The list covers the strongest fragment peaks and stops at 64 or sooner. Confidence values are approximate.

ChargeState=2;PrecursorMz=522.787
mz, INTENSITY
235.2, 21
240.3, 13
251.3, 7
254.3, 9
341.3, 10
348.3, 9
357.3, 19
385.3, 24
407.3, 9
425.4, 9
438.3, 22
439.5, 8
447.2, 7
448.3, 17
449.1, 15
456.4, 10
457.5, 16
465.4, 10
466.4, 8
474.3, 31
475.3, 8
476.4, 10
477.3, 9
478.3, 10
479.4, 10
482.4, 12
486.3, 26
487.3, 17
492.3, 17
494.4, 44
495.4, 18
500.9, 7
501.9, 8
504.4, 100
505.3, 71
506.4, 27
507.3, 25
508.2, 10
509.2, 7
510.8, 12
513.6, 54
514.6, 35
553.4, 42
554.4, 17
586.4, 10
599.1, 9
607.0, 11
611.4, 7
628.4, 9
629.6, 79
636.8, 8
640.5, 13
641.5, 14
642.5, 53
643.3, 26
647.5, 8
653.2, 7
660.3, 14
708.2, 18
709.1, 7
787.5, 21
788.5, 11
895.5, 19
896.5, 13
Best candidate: EKFSPAGPVL
Confidence: 99%
Modifications: none
Formula: C49H77N11O14
Share of listed intensity explained: 28%
Backbone bonds with an ion: 5 of 9
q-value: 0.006
Peaks accounted for:
513.6 → prec-H2O^2+
642.5 → b6-H2O
553.4 → y6
474.3 → b4-H2O
385.3 → y4
787.5 → y8
895.5 → b9-H2O
492.3 → b4
554.4 → y6 13C
660.3 → b6
240.3 → b2-H2O
640.5 → y7
788.5 → y8 13C
456.4 → y5

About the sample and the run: The sample was obtained from Homo sapiens. The sample: strain: MCF-10A; material: cells, GFP-CELF1 immunoprecipitate gel band; genotype: overexpression of GFP-tagged wild-type CELF1; extract: chymotrypsin digest. Cleaved with chymotrypsin. Spectra were acquired by CID fragmentation; the instrument was Orbitrap Fusion Lumos. Fragment masses are of low resolution, good to about 0.5 m/z.